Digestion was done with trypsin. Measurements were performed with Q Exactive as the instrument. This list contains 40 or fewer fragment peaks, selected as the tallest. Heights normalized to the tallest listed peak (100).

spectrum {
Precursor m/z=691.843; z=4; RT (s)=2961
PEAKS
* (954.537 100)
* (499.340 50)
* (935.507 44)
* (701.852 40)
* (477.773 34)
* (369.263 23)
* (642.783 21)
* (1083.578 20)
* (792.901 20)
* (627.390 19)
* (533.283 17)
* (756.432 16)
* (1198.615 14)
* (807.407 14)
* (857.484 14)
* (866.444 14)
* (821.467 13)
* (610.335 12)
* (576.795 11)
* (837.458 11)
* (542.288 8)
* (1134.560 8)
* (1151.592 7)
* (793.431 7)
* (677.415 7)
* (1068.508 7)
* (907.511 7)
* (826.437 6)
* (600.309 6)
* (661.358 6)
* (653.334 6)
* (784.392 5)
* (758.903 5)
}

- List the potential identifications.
  VLRPPGGGSNFS[Phospho]LGFDEPTEQPVRK
Certainty: high
Alternatives: none in contention

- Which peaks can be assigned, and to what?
  y4 (499.340), y5 (627.390), y6 (756.432), y7 (857.484), y8 (954.537), y8++ (477.773), y9 (1083.578), y9++ (542.288), y10 (1198.615), y12++ (701.852), b3 (369.263), b7 (677.415), b9 (821.467), b10 (935.507), y14-H3PO4++ (792.901), y15-H3PO4++ (866.444), b11-NH3++ (533.283), b12-H3PO4 (1151.592), b14-H3PO4++ (661.358), a10 (907.511)